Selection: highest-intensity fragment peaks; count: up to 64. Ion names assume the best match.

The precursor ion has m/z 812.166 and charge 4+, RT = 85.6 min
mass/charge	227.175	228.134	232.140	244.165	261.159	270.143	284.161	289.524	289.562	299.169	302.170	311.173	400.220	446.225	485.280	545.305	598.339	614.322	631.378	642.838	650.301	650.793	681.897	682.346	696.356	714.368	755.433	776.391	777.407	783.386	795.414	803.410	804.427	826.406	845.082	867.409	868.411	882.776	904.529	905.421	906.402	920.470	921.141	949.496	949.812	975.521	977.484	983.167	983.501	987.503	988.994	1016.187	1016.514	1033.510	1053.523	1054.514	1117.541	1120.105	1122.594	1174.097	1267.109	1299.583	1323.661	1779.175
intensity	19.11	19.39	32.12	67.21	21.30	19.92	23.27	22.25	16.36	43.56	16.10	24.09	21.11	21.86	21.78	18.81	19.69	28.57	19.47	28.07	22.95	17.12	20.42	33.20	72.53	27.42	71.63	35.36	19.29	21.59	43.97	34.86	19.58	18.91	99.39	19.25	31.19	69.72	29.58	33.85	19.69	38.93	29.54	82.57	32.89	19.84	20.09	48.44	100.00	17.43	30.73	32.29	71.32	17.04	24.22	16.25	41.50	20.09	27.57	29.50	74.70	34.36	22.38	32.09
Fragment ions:
y27^3+ M+1: 983.501
y23^3+: 845.082
y23^2+: 1267.109
y28^3+ M+1: 1016.514
y24^3+: 882.776
y27^3+: 983.167
b3: 299.169
y20^2+: 1117.541
y25^3+: 920.470
y8: 905.421
y28^3+: 1016.187
y2: 232.140
y18^2+: 988.994
y21^2+: 1174.097
y19^2+: 1053.523
TSL-H2O internal: 284.161
y24^2+: 1323.661
QSRL internal: 485.280
b4: 400.220
y5: 545.305
y9: 1033.510
TSL internal: 302.170
Interpretation: AQVTSLLGELQESQSRLEAATKECQALEGR
Assignment confidence: 0.90
Next best: none close
PTMs: none
Molecular formula: C134H229N41O50S
Calculated mass: 3244.6358 Da
Explained intensity: 43%
Bonds covered: 14 of 29
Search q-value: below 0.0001
Protein: NF-kappa-B essential modulator (IKBKG, Q9Y6K9)
Observed mass: 3244.635 Da
Stretches of unproven order: A1-Q2, G8-E9, S13-T21, E23-Q25, A26-E28, G29-R30

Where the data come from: Sample source (organism): Homo sapiens. Recorded for this sample: strain: HEK293; material: cell lysate; extract: GFP-Trap affinity pull-down. Protease used: trypsin. Fragmentation: HCD; instrument: Q Exactive HF-X.